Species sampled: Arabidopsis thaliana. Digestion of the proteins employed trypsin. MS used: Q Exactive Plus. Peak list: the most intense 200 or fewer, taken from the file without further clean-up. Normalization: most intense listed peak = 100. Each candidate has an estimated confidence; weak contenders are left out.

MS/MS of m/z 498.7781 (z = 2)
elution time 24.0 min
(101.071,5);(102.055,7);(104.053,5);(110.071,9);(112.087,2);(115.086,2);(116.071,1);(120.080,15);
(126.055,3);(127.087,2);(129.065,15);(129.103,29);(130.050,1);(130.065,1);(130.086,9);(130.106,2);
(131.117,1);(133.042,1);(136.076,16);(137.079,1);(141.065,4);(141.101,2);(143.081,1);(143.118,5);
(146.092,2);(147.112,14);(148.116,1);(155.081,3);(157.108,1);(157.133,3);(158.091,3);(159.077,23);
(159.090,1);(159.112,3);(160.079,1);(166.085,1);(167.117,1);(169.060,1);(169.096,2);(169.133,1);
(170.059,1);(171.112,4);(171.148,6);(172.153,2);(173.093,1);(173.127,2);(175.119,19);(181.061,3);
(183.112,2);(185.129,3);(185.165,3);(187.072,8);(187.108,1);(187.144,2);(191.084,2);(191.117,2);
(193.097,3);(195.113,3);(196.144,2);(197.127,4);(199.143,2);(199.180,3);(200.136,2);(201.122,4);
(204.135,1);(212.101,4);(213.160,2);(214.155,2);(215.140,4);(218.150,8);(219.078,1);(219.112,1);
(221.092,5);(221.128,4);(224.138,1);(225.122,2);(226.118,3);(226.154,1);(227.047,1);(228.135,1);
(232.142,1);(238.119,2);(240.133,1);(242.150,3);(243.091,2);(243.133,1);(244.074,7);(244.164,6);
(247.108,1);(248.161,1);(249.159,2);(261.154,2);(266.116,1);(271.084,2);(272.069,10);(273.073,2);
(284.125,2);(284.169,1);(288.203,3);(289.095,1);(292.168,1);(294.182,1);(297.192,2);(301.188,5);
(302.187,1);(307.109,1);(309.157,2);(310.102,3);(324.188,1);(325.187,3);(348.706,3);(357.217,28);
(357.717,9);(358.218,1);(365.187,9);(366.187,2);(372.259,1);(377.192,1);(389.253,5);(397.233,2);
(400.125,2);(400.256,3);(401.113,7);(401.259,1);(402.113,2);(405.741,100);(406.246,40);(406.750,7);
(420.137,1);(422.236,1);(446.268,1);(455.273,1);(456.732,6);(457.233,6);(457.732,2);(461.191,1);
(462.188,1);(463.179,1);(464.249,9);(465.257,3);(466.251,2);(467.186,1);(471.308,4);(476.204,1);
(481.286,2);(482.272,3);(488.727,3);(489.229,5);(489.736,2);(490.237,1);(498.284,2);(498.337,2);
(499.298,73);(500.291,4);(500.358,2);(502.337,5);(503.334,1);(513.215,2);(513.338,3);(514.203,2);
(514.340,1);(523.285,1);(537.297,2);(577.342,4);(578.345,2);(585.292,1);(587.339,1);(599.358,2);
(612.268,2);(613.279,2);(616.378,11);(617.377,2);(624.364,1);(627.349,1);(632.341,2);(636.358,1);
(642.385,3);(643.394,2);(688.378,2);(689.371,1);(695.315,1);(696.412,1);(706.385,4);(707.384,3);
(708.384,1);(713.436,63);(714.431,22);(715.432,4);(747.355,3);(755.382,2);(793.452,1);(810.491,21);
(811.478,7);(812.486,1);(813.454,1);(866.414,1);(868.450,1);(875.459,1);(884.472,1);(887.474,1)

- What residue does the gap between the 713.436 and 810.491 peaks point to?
  The difference is 97.055, which corresponds to proline (P), residue mass 97.053.

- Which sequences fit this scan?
    DAPPNLTLR, probability 0.99

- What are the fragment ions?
  y1: 175.119
y2: 288.203
y3: 389.253
y4: 502.337
y5: 616.378
y6: 713.436
y6^2: 357.217
y7: 810.491
y7^2: 405.741
b2: 187.072
b3: 284.125
y1-H2O: 157.108
y1-NH3: 158.091
y5-NH3: 599.358
y6-NH3: 696.412
y6-NH3^2: 348.706
y7-NH3: 793.452
y7-NH3^2: 397.233
b2-H2O: 169.060
b3-H2O: 266.116
a2: 159.077
internal PP-CO: 167.117
internal LT-CO: 187.144
internal PP: 195.113
internal LT-H2O: 197.127
internal LT: 215.140
internal NL: 228.135
internal PPN: 309.157
internal PNL: 325.187
immonium R-NH3: 112.087
a2 isotope: 160.079
y6^2 isotope: 357.717
y6^2 2nd isotope: 358.218
y7^2 isotope: 406.246
y7^2 2nd isotope: 406.750
y5 isotope: 617.377

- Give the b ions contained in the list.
  b2 and b3.

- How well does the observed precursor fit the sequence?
  Error in ppm: +1.7 (calculated m/z 498.7773).

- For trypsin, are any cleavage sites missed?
  Zero.

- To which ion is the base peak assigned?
  The peak at m/z 405.741 is assigned to y7^2, which represents the last 7 residues (PPNLTLR), charge 2+.